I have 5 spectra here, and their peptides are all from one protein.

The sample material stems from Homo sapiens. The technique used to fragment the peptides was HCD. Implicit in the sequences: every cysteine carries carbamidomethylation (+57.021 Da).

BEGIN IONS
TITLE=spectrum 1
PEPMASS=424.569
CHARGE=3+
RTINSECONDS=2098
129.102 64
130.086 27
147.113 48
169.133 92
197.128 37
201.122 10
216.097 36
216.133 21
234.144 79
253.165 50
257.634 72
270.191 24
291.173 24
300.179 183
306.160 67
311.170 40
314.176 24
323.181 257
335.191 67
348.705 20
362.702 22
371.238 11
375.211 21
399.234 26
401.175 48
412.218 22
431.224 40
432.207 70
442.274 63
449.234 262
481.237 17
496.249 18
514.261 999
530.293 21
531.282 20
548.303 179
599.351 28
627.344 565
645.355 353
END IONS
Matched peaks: 147.113 -> y1 +K; 234.144 -> y2 +S; 335.191 -> y3 +T; 449.234 -> y4 +N; 548.303 -> y5 +V; 645.355 -> y6 +P; 323.181 -> y6^2; 270.191 -> b2 +IR; 399.234 -> b3 +E; 514.261 -> b4 +D; 257.634 -> b4^2; 627.344 -> b5 +L; 314.176 -> b5^2; 362.702 -> b6^2 +P; 129.102 -> y1-H2O; 130.086 -> y1-NH3; 216.133 -> y2-H2O; 431.224 -> y4-H2O; 432.207 -> y4-NH3; 530.293 -> y5-H2O; 531.282 -> y5-NH3; 253.165 -> b2-NH3; 496.249 -> b4-H2O; 371.238 -> a3; 599.351 -> a5; 169.133 -> int. PV-CO; 197.128 -> int. PV; 216.097 -> int. NT; 311.170 -> int. PVN; 401.175 -> int. RED; 412.218 -> int. PVNT
Matches:
- IREDLPVNTSK - 99%

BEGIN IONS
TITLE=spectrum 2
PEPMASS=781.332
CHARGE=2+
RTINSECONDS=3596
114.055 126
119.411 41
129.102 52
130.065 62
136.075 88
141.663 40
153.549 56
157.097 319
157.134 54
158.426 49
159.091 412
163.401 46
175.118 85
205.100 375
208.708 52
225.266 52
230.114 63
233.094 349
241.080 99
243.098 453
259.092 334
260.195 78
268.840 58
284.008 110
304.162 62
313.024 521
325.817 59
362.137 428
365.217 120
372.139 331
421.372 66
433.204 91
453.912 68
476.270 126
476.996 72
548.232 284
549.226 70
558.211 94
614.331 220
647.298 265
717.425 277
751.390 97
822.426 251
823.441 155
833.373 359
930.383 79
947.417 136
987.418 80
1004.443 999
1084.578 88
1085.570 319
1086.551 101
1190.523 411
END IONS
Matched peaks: 175.118 -> y1 +R; 304.162 -> y2 +E; 433.204 -> y3 +E; 548.232 -> y4 +D; 647.298 -> y5 +V; 833.373 -> y6 +W; 947.417 -> y7 +N; 1004.443 -> y8 +G; 1190.523 -> y9 +W; 114.055 -> b1 +[Acetyl]-A; 243.098 -> b2 +E; 372.139 -> b3 +E; 558.211 -> b4 +W; 930.383 -> y7-NH3; 987.418 -> y8-NH3; 241.080 -> int. EE-H2O; 259.092 -> int. EE; 159.091 -> imm W
Matches:
- [Acetyl]-AEEWGNWVDEER - 99%

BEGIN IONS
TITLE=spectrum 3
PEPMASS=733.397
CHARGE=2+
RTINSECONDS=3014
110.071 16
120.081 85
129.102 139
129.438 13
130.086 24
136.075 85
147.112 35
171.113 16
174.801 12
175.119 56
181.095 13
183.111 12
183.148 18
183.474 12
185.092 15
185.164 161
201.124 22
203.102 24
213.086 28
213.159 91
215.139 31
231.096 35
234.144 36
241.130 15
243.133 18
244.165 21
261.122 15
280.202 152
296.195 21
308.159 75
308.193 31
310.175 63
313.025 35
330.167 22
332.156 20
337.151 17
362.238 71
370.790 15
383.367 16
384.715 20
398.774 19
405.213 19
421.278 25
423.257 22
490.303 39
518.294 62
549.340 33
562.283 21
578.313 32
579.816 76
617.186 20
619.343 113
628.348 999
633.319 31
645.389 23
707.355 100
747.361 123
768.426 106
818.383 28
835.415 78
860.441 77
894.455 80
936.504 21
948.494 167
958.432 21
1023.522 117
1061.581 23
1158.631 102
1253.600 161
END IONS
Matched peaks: 147.112 -> y1 +K; 234.144 -> y2 +S; 362.238 -> y3 +K; 578.313 -> y5 +TD; 707.355 -> y6 +E; 835.415 -> y7 +Q; 948.494 -> y8 +L; 1061.581 -> y9 +I; 1158.631 -> y10 +P; 579.816 -> y10^2; 628.348 -> y11^2 +P; 308.159 -> b3 +[Gln->pyro-Glu]-QVP; 405.213 -> b4 +P; 518.294 -> b5 +I; 129.102 -> y1-H2O; 130.086 -> y1-NH3; 818.383 -> y7-NH3; 619.343 -> y11-H2O^2; 183.111 -> a2; 490.303 -> a5; 203.102 -> int. ET-CO; 213.086 -> int. ET-H2O; 231.096 -> int. ET; 421.278 -> int. PPIL; 549.340 -> int. PPILQ
Matches:
- [Gln->pyro-Glu]-QVPPILQETDKSK - 99%

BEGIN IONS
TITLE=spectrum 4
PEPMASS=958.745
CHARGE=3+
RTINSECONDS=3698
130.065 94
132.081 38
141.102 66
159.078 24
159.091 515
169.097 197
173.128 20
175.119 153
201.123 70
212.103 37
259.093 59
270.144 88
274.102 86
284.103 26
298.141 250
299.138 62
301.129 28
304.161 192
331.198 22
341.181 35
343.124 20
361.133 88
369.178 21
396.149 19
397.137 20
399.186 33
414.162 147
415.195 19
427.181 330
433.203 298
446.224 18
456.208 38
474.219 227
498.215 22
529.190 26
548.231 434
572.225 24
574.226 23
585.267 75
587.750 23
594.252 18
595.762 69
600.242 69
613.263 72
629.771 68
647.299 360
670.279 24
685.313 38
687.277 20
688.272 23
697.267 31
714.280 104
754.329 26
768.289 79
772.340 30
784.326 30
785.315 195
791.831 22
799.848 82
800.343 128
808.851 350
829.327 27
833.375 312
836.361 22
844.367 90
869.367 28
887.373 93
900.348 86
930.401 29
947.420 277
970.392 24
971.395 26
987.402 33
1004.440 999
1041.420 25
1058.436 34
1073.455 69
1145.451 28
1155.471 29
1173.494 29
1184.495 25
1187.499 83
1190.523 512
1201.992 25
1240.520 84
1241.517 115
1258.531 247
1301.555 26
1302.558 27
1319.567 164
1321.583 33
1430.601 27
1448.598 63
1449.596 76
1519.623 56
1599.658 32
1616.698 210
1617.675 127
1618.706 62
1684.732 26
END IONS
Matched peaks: 175.119 -> y1 +R; 304.161 -> y2 +E; 433.203 -> y3 +E; 548.231 -> y4 +D; 647.299 -> y5 +V; 833.375 -> y6 +W; 947.420 -> y7 +N; 1004.440 -> y8 +G; 1190.523 -> y9 +W; 595.762 -> y9^2; 1319.567 -> y10 +E; 1448.598 -> y11 +E; 1616.698 -> y13 +PA; 808.851 -> y13^2; 844.367 -> y14^2 +A; 201.123 -> b2 +LS; 474.219 -> b5 +SAD; 685.313 -> b7 +PN; 772.340 -> b8 +S; 887.373 -> b9 +D; 1073.455 -> b10 +W; 1187.499 -> b11 +N; 1258.531 -> b12 +A; 415.195 -> y3-H2O; 930.401 -> y7-NH3; 987.402 -> y8-NH3; 1173.494 -> y9-NH3; 1301.555 -> y10-H2O; 1430.601 -> y11-H2O; 1599.658 -> y13-NH3; 799.848 -> y13-H2O^2; 800.343 -> y13-NH3^2; 270.144 -> b3-H2O; 341.181 -> b4-H2O; 456.208 -> b5-H2O; 754.329 -> b8-H2O; 869.367 -> b9-H2O; 1240.520 -> b12-H2O; 1241.517 -> b12-NH3; 173.128 -> a2; 446.224 -> a5; 141.102 -> int. AP-CO; 159.078 -> int. SA; 169.097 -> int. AP; 212.103 -> int. PN; 259.093 -> int. EE; 274.102 -> int. SAD; 298.141 -> int. PAE; 301.129 -> int. WN; 361.133 -> int. SSAD; 369.178 -> int. APAE; 414.162 -> int. DPNS; 427.181 -> int. PAEE; 600.242 -> int. PNSDW; 613.263 -> int. PAEEW; 670.279 -> int. PAEEWG; 714.280 -> int. PNSDWN; 159.091 -> imm W; 1302.558 -> y10-H2O isotope; 1449.596 -> y11 isotope
Matches:
- LSSADPNSDWNAPAEEWGNWVDEER - 99%

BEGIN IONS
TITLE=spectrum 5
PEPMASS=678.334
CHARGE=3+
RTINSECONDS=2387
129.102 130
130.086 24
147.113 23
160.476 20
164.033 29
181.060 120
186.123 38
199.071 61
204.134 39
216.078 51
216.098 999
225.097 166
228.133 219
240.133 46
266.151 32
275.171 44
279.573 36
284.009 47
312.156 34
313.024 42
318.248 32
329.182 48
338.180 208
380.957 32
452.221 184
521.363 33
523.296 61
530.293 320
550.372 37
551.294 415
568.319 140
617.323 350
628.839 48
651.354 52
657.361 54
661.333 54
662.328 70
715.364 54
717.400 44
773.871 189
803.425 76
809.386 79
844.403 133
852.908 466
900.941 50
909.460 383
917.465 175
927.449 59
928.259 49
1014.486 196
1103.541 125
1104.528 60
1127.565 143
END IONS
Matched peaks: 147.113 -> y1 +K; 204.134 -> y2 +G; 275.171 -> y3 +A; 530.293 -> y6 +PAS; 617.323 -> y7 +S; 803.425 -> y9 +SV; 917.465 -> y10 +N; 1103.541 -> y11 +W; 773.871 -> y15^2; 852.908 -> y17^2 +SA; 909.460 -> y18^2 +I; 216.098 -> b2 +SQ; 329.182 -> b3 +I; 129.102 -> y1-H2O; 130.086 -> y1-NH3; 186.123 -> y2-H2O; 844.403 -> y17-NH3^2; 900.941 -> y18-NH3^2; 199.071 -> b2-NH3; 312.156 -> b3-NH3
Matches:
- SQISAGEEKWNSVSPASAGK - 99%

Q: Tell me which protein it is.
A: Protein LYRIC (MTDH, Q86UE4).

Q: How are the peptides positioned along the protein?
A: SQISAGEEKWNSVSPASAGK (295-314), LSSADPNSDWNAPAEEWGNWVDEER (385-409), AEEWGNWVDEER (398-409), IREDLPVNTSK (469-479), QVPPILQETDKSK (535-547).

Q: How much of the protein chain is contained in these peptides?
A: 69 of 582 amino acid residues (12%).